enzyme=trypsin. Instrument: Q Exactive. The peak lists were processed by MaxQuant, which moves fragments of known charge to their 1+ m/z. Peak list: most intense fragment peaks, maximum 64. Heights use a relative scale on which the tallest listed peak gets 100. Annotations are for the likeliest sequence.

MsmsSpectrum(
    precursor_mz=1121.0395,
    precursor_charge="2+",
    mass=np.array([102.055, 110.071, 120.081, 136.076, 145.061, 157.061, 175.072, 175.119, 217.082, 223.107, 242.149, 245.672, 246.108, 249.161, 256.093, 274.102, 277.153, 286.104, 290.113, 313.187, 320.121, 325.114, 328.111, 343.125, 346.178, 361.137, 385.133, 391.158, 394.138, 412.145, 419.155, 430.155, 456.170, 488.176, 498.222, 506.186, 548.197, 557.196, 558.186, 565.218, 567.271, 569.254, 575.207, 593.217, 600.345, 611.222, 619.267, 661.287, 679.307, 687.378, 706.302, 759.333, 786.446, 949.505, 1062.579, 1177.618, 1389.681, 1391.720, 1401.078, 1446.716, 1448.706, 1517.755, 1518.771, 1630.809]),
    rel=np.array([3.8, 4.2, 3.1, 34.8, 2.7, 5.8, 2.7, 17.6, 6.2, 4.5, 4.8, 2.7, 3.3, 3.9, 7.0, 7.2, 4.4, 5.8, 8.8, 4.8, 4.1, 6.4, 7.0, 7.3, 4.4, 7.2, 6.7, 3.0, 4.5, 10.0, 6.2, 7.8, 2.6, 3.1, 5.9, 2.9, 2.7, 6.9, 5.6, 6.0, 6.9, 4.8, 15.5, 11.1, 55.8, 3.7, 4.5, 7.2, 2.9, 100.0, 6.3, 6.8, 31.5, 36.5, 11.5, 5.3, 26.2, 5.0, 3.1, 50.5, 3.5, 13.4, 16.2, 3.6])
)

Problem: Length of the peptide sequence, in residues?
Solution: It has 21 residues.

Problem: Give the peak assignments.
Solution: {"175.119": "y1 +R", "600.345": "y5", "687.378": "y6 +S", "786.446": "y7 +V", "949.505": "y8 +Y", "1062.579": "y9 +I", "1177.618": "y10 +D", "1389.681": "y12 +PD", "1446.716": "y13 +G", "1517.755": "y14 +A", "175.072": "b2 +SS", "361.137": "b4 +EG", "611.222": "b6 +SY", "157.061": "b2-H2O", "286.104": "b3-H2O", "343.125": "b4-H2O", "430.155": "b5-H2O", "593.217": "b6-H2O", "706.302": "b7-H2O", "145.061": "int. GS", "217.082": "int. SE", "242.149": "int. QI", "249.161": "int. YL-CO", "256.093": "int. SEG-H2O", "274.102": "int. SEG", "277.153": "int. YL", "328.111": "int. PDD", "385.133": "int. GPDD", "102.055": "Imm-E", "136.076": "Imm-Y", "1518.771": "y14 isotope"}

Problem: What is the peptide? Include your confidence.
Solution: {"SSEGSYLAGPDDIYVSPSQIR": "confident, 99%"}

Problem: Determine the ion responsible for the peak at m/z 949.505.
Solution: The ion at m/z 949.505 is y8, corresponding to the last 8 residues (YVSPSQIR), charge 1+.